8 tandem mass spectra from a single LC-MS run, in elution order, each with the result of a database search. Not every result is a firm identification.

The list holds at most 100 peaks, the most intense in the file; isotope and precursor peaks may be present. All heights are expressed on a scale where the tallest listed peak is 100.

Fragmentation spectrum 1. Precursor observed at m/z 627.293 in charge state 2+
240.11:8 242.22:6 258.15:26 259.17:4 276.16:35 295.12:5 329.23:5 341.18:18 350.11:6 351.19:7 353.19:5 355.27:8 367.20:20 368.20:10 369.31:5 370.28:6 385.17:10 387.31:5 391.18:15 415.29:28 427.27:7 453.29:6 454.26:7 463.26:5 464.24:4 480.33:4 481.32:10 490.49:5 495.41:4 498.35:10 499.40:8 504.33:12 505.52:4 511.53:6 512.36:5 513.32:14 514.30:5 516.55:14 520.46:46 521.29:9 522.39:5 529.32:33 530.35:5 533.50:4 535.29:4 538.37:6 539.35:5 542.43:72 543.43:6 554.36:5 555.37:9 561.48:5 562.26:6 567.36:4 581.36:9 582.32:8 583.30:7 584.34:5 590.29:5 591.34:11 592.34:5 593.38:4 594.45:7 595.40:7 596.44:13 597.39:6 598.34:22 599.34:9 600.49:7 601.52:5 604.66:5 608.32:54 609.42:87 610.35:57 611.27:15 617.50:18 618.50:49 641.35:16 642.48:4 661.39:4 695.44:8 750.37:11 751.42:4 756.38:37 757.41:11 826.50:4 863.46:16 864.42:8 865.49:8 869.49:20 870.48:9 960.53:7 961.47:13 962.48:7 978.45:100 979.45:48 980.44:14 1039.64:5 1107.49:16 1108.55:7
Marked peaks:
y2+ +EK 276.16
y3+ +D 391.18
y4+ +I 504.33
y5+ +H 641.35
y6+ +D 756.38
y7+ +I 869.49
b3+ +(+27.99)-NNQ 385.17
b4+ +I 498.35
b6+ +DH 750.37
b7+ +I 863.46
b8+ +D 978.45
b9+ +E 1107.49
y2-H2O+ 258.15
b2-NH3+ 240.11
b3-H2O+ 367.20
b4-H2O+ 480.33
b4-NH3+ 481.32
b8-H2O+ 960.53
b8-NH3+ 961.47
precursor-H2O++ 618.50
y4+ M+1 505.52
y5+ M+1 642.48
b6+ M+1 751.42
y6+ M+1 757.41
b7+ M+1 864.42
y7+ M+1 870.48
b8-NH3+ M+1 962.48
b8+ M+1 979.45
b9+ M+1 1108.55
Peptide call: (+27.99)-NNQIDHIDEK
Probability correct: 0.50

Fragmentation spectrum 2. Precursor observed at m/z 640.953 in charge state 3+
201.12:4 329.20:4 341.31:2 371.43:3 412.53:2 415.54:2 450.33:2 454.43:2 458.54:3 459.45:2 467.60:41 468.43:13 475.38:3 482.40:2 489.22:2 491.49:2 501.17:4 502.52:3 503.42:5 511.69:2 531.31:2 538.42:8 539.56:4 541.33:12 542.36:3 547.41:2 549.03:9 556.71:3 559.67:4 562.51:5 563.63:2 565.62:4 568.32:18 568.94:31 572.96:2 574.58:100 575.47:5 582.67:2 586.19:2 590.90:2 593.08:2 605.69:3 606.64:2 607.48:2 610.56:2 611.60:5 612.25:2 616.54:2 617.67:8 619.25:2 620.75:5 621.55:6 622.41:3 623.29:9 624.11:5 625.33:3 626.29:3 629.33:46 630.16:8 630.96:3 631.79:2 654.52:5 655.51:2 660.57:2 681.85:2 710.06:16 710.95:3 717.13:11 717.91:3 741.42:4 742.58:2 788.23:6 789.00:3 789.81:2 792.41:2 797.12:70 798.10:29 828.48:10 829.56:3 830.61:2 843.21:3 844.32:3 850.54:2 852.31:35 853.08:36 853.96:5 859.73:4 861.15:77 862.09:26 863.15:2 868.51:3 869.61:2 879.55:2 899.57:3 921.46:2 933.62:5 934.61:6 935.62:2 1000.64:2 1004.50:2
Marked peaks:
y3+ +HGK 341.31
y5+ +SL 541.33
y6+ +I 654.52
y7+ +S 741.42
y8+ +S 828.48
y9+ +A 899.57
y13++ 710.06
y14++ +C(+71.04) 797.12
y15++ +Q 861.15
y15+++ 574.58
y16+++ +E 617.67
b2+ +AE 201.12
b3+ +Q 329.20
b6+ +C(+71.04)C(+57.02)E 792.41
y5+ M+1 542.36
y6+ M+1 655.51
y7+ M+1 742.58
y8+ M+1 829.56
Peptide call: AEQC(+71.04)C(+57.02)EETASSISLHGK
Probability correct: 0.90

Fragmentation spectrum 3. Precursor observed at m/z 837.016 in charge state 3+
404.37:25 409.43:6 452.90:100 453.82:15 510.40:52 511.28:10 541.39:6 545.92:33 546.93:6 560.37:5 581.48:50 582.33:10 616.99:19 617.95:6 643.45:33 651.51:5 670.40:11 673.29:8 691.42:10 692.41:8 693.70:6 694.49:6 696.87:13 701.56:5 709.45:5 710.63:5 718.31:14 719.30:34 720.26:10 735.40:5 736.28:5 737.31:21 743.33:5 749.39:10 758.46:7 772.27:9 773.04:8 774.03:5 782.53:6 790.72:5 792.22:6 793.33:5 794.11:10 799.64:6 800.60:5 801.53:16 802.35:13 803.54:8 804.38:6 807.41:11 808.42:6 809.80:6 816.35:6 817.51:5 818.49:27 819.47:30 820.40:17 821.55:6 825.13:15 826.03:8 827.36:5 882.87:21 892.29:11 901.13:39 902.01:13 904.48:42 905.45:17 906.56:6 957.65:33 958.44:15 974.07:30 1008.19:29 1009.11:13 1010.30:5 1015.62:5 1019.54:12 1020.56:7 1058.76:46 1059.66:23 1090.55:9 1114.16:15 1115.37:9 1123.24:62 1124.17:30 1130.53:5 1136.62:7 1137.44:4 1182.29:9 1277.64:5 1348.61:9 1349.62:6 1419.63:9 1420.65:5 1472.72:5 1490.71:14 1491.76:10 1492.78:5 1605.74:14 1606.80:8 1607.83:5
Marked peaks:
y4+ 541.39
y5+ +E 670.40
y6+ +H 807.41
y6++ 404.37
y7+ +P 904.48
y7++ 452.90
y8+ +D 1019.54
y8++ 510.40
y9+ +A 1090.55
y9++ 545.92
y10++ +A 581.48
y11++ +A 616.99
y12++ +C(+57.02) 696.87
y13++ +C(+47.98) 772.27
y15++ +EK 901.13
y16++ +L 957.65
y17++ +T 1008.19
y18++ +T 1058.76
y19++ +E 1123.24
b6+ 709.45
b10+ 1277.64
b11+ +A 1348.61
b12+ +A 1419.63
b13+ +A 1490.71
b14+ +D 1605.74
b20++ 1182.29
y19-H2O++ 1114.16
b6-H2O+ 691.42
y6+ M+1 808.42
y7+ M+1 905.45
y8+ M+1 1020.56
b11+ M+1 1349.62
b12+ M+1 1420.65
b13+ M+1 1491.76
b14+ M+1 1606.80
Peptide call: TYETTLEKC(+47.98)C(+57.02)AAADPHEC(+57.02)YAK
Probability correct: 0.90

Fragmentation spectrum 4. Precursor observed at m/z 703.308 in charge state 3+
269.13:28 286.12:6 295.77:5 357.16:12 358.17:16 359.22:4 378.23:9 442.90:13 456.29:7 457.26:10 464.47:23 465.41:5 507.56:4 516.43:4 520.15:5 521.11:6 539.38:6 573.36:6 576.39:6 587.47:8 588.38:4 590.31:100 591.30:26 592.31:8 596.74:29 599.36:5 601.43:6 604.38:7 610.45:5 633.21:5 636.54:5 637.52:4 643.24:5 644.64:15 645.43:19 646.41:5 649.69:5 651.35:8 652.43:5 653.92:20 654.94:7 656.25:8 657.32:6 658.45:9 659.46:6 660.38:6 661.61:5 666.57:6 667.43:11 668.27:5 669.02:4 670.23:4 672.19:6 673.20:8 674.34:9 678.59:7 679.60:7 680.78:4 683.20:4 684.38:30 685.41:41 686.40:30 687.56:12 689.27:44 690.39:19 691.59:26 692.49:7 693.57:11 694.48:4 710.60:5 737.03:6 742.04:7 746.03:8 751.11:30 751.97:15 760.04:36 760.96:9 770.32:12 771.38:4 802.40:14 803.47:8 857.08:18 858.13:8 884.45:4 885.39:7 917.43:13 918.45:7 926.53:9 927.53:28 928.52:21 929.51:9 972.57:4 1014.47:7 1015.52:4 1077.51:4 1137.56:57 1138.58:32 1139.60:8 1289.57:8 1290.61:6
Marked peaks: none
Peptide call: unidentified

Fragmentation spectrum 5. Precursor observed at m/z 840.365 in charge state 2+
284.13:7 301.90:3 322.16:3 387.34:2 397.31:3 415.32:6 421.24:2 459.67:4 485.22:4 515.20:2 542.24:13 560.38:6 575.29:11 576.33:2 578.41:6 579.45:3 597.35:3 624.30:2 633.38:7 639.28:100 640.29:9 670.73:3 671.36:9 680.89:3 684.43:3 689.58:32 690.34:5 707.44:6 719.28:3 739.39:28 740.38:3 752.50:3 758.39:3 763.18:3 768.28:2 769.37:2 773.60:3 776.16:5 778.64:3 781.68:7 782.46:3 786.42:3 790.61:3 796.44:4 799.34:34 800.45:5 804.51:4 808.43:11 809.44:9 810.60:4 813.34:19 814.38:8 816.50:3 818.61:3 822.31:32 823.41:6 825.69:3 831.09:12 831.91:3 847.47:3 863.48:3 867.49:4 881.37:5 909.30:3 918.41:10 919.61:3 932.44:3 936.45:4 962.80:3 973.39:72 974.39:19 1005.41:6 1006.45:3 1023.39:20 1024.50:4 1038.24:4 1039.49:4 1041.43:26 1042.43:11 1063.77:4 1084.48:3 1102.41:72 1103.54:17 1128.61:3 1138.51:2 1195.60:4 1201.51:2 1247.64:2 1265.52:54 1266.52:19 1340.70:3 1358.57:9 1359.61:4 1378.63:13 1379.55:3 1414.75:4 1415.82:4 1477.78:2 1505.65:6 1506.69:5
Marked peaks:
y2+ +M(+15.99)R 322.16
y3+ +Y 485.22
y4+ +G 542.24
y5+ +P 639.28
y6+ +C(+57.02) 799.34
y7+ +C(+71.04) 973.39
y8+ +E 1102.41
y9+ +Y 1265.52
y10+ +L 1378.63
y10++ 689.58
y11++ +V 739.39
b4+ 415.32
b5+ +Y 578.41
b6+ +E 707.44
b7+ +C(+71.04) 881.37
b8+ +C(+57.02) 1041.43
b9+ +P 1138.51
b10+ +G 1195.60
b11+ +Y 1358.57
b12+ +M(+15.99) 1505.65
y8-H2O+ 1084.48
b3-H2O+ 284.13
b4-H2O+ 397.31
b5-H2O+ 560.38
b7-H2O+ 863.48
b8-H2O+ 1023.39
a4+ 387.34
precursor-H2O++ 831.09
y5+ M+1 640.29
y6+ M+1 800.45
y7+ M+1 974.39
b8-H2O+ M+1 1024.50
b8+ M+1 1042.43
y8+ M+1 1103.54
y9+ M+1 1266.52
b11+ M+1 1359.61
y10+ M+1 1379.55
b12+ M+1 1506.69
Peptide call: TTVLYEC(+71.04)C(+57.02)PGYM(+15.99)R
Probability correct: 0.90

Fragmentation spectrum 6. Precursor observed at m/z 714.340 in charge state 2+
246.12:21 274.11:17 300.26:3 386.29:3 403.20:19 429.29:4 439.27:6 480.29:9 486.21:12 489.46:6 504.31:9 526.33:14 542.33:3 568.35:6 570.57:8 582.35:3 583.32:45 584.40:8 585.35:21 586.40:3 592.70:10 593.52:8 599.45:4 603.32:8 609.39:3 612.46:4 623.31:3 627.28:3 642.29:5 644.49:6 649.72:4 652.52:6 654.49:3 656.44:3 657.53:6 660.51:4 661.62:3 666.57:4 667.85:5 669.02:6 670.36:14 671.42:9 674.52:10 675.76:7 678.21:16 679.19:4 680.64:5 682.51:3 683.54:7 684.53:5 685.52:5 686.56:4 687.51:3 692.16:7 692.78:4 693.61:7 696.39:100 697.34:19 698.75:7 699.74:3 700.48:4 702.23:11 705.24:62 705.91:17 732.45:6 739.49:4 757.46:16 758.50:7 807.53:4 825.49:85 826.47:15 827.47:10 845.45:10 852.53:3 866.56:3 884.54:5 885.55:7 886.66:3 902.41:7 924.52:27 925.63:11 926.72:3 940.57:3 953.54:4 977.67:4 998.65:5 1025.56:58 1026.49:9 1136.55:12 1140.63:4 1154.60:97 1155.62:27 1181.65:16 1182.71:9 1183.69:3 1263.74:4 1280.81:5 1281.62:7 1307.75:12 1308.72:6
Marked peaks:
y3+ +YEK 439.27
y4+ +S 526.33
y5+ +G 583.32
y6+ +L 696.39
y7+ +E 825.49
y8+ +V 924.52
y9+ +T 1025.56
y10+ +E 1154.60
b2+ +C(+71.04)V 274.11
b3+ +E 403.20
b4+ +T 504.31
b5+ +V 603.32
b6+ +E 732.45
b7+ +L 845.45
b8+ +G 902.41
b11+ +SYE 1281.62
y10-H2O+ 1136.55
b4-H2O+ 486.21
b5-H2O+ 585.35
b8-H2O+ 884.54
a2+ 246.12
precursor-H2O++ 705.24
y5+ M+1 584.40
b5-H2O+ M+1 586.40
y6+ M+1 697.34
y7+ M+1 826.47
y8+ M+1 925.63
y9+ M+1 1026.49
y10+ M+1 1155.62
Peptide call: C(+71.04)VETVELGSYEK
Probability correct: 0.90

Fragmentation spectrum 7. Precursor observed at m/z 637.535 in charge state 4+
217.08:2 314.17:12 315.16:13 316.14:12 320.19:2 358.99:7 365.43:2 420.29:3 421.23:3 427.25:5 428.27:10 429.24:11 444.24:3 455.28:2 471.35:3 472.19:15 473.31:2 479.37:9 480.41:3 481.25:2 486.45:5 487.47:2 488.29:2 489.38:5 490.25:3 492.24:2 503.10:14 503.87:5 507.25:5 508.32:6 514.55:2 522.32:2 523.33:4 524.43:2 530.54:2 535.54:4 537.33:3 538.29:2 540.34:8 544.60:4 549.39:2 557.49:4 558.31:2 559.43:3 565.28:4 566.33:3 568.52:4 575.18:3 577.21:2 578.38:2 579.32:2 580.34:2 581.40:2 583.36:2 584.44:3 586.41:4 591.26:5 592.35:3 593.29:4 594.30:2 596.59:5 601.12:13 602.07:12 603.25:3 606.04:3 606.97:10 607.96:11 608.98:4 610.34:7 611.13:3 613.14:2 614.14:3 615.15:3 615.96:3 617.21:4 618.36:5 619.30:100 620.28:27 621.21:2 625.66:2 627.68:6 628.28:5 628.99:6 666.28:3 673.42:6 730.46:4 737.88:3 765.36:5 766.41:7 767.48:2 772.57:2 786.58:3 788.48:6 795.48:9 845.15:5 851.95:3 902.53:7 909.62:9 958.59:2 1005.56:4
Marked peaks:
y7++ 479.37
y12++ 795.48
y14++ +DI 909.62
y14+++ 606.97
b4+ 471.35
a3+ 315.16
Peptide call: RGEQC(+57.02)VDIDEC(+71.04)TIPPYC(+57.02)HQR
Probability correct: 0.90

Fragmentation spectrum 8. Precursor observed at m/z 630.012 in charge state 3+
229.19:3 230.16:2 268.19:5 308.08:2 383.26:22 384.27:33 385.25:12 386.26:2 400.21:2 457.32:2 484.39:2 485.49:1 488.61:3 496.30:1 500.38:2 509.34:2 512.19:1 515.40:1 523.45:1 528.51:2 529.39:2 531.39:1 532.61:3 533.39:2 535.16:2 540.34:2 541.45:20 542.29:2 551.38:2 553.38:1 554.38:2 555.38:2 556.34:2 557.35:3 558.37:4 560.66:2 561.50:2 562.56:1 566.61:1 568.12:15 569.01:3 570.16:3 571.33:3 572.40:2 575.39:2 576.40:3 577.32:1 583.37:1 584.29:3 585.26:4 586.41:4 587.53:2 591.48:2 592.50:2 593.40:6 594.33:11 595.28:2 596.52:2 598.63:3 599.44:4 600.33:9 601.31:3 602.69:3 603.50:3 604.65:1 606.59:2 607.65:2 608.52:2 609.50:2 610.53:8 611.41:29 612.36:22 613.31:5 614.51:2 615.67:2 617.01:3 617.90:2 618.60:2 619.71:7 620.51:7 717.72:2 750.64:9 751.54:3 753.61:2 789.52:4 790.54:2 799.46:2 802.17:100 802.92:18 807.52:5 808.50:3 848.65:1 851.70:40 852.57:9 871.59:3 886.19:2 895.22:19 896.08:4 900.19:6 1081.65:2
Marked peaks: none
Peptide call: unknown

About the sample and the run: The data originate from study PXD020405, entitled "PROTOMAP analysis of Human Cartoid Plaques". The biological material was derived from Homo sapiens. The sample: material: carotid atherosclerotic plaque tissue; clinical group: carotid atherosclerosis; method: SDS-PAGE in-gel tryptic digest, label-free LC-MS/MS; fraction: gel band 8. The protease here was trypsin. Fragmentation mode: CID. The fragment scans are low resolution (about ±0.5 m/z).